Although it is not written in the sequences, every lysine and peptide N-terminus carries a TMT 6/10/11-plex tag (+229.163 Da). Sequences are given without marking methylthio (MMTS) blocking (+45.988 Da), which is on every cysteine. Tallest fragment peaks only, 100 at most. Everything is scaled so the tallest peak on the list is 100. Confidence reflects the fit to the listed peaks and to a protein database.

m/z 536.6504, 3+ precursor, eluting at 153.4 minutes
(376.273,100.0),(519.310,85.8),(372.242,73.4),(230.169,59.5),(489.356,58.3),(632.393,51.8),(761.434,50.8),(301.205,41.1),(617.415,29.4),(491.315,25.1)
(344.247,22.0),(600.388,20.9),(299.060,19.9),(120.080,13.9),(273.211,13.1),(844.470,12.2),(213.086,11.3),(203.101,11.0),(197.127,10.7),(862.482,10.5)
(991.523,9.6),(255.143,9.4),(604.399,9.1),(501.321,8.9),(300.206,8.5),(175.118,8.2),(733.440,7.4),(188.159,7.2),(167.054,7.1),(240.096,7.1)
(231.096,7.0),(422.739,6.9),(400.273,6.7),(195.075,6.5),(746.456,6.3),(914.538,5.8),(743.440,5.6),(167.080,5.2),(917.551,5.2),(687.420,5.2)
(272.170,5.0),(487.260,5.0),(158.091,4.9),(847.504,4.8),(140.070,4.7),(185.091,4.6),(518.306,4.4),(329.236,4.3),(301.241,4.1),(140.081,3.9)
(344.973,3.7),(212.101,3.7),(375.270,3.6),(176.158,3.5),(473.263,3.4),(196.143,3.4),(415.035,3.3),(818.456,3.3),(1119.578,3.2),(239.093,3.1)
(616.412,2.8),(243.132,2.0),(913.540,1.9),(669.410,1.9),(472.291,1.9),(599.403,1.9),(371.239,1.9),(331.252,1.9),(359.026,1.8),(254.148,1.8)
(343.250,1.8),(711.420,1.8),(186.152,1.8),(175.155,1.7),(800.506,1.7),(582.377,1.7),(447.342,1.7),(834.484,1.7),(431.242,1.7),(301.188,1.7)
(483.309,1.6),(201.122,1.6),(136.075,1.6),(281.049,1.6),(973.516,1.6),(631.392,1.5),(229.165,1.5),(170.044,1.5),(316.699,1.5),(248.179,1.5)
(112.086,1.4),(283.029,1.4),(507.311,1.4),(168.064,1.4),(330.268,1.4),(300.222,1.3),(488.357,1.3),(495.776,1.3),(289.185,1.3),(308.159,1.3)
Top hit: AAFLETEQLK (99%)
Molecular formula: C68[13C]8H124N14[15N]2O21
Theoretical neutral mass: 1606.9336 Da
Mass error: -2.6 ppm
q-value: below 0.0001
Protein match: CD166 antigen (Alcam, O35112)
Position in protein: 143-152
Taxon: Rattus norvegicus
Observed mass: 1606.929 Da
Explained peaks: 120.080: immonium F; 203.101: int. ET-CO; 213.086: int. ET-H2O; 230.169: intact tag; 231.096: int. ET; 243.132: int. LE; 273.211: a1+; 301.205: b1+; 344.247: a2+; 372.242: b2+; 376.273: y1+; 489.356: y2+; 491.315: a3+; 519.310: b3+; 599.403: y3-H2O+; 600.388: y3-NH3+; 604.399: a4+; 617.415: y3+; 632.393: b4+; 733.440: a5+; 746.456: y4+; 761.434: b5+; 834.484: a6+; 844.470: b6-H2O+; 847.504: y5+; 862.482: b6+; 973.516: b7-H2O+; 991.523: b7+; 1119.578: b8+

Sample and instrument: Species listed for the study: Mus musculus and Rattus norvegicus. Protease: trypsin. Instrument for these spectra: Q Exactive HF.